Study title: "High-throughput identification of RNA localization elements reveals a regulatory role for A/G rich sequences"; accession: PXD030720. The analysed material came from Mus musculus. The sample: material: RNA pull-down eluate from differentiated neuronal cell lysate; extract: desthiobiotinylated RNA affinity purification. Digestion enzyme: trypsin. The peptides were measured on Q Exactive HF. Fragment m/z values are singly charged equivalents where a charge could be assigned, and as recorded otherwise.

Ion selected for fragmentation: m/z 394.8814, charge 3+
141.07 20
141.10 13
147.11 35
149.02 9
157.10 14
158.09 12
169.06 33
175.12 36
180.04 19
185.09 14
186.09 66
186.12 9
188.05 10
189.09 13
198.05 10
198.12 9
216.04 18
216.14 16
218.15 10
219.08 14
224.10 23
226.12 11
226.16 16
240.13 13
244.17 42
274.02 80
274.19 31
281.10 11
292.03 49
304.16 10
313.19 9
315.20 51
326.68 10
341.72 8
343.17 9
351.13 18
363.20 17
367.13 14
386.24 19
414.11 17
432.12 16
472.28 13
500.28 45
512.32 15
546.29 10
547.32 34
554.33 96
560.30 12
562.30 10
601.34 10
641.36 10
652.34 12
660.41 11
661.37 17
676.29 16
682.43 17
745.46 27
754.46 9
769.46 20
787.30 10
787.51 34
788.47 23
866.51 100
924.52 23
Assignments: y1 147.11, a2 158.09, b2-NH3 169.06, b2 186.09, y2 218.15, internal-PAA 240.13, internal-PSK 313.19, y3 315.20, y7²⁺ 341.72, y4 386.24, y6 554.33, y7 682.43, y8 769.46, y9 866.51
Call: ANMPSKPAAPAK
Confidence: 99%
Mods: none | Formula: C51H87N15O15S | Calculated monoisotopic mass: 1181.6227 Da | Error: -0.3 ppm | Cleavages seen: 9 of 11 | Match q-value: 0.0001 | Protein match: Cytoskeleton-associated protein 5 (Ckap5, A2AGT5) | Residues: 1078-1089 | Protein's organism: Mus musculus | Observed mass: 1181.622 Da